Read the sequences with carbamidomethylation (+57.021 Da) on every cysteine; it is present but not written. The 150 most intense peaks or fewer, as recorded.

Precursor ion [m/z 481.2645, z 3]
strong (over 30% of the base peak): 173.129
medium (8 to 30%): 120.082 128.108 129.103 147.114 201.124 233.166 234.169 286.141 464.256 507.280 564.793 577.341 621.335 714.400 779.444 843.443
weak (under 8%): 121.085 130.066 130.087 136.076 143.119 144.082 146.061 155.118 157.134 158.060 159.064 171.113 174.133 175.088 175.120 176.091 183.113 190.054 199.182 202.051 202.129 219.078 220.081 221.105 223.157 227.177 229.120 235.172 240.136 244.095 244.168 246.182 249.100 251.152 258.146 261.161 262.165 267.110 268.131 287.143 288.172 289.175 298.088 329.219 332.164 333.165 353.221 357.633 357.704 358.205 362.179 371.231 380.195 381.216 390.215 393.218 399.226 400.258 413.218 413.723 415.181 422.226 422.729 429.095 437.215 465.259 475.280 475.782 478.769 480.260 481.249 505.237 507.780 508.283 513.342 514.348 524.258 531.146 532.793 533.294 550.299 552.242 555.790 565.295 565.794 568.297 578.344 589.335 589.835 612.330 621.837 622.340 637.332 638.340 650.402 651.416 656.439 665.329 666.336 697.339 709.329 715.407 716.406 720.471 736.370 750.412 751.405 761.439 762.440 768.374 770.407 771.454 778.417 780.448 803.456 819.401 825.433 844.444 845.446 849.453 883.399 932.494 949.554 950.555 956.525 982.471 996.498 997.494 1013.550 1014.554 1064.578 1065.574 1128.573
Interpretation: SILDGIEHIAM[+15.9949]VK
Est. probability: 0.99
PTMs: oxidation on M11
Formula: C63H108N16O20S
Theoretical neutral mass: 1440.7647 Da
Explained intensity: 69%
Backbone bonds with an ion: 11 of 12
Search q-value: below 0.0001
Measured neutral mass: 1440.772 Da
Matched peaks: y(1) 147.114, y(2) 246.182, y(3) 393.218, y(4) 464.256, y(5) 577.341, y(5)++ 289.175, y(6) 714.400, y(6)++ 357.704, y(7) 843.443, y(7)++ 422.226, y(8) 956.525, y(8)++ 478.769, y(9) 1013.550, y(9)++ 507.280, y(10) 1128.573, y(10)++ 564.793, y(11)++ 621.335, b(2) 201.124, y(1)-H2O 129.103, y(1)-NH3 130.087, y(3)-CH4SO 329.219, y(4)-CH4SO 400.258, y(5)-CH4SO 513.342, y(6)-CH4SO 650.402, y(7)-CH4SO 779.444, y(7)-H2O 825.433, y(7)-H2O++ 413.218, y(9)-CH4SO 949.554, y(9)-CH4SO++ 475.280, y(10)-CH4SO 1064.578, y(10)-CH4SO++ 532.793, y(10)-H2O++ 555.790, y(11)-CH4SO++ 589.335, y(11)-H2O++ 612.330, b(2)-H2O 183.113, a(2) 173.129, internal GI-CO 143.119, internal GI 171.113, internal IL-CO 199.182, internal HI-CO 223.157, internal IL 227.177, internal LD 229.120, internal EH-H2O 249.100, internal HI 251.152, internal EH 267.110, internal LDG 286.141, internal IAM[+15.9949] 332.164, internal IEH 380.195, internal ILDG 399.226, internal GIEH 437.215, a(2) iso1 174.133, b(2) iso1 202.129, internal LDG iso1 287.143, y(6)++ iso1 358.205, y(7)-H2O++ iso1 413.723, y(7)++ iso1 422.729, y(4) iso1 465.259, y(9)-CH4SO++ iso1 475.782, y(9)++ iso1 507.780, y(9)++ iso2 508.283, y(5)-CH4SO iso1 514.348, y(10)-CH4SO++ iso1 533.294, y(10)++ iso1 565.295, y(10)++ iso2 565.794, y(5) iso1 578.344, y(11)-CH4SO++ iso1 589.835, y(11)++ iso1 621.837, y(11)++ iso2 622.340, y(6) iso1 715.407, y(6) iso2 716.406, y(7)-CH4SO iso1 780.448, y(7) iso1 844.444, y(7) iso2 845.446, y(9)-CH4SO iso1 950.555, y(9) iso1 1014.554, y(10)-CH4SO iso1 1065.574

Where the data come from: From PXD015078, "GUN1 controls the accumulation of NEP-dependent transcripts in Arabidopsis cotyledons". The origin of the sample is Arabidopsis thaliana. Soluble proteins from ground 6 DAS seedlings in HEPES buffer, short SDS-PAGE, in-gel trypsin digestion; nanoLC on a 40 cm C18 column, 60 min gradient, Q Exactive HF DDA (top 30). Recorded for this sample: strain: Col-0; genotype: wild type; material: seedlings (cotyledons); treatment: none (no lincomycin); time: 6 days after sowing; extract: soluble protein fraction. The peptides come from proteins digested with trypsin.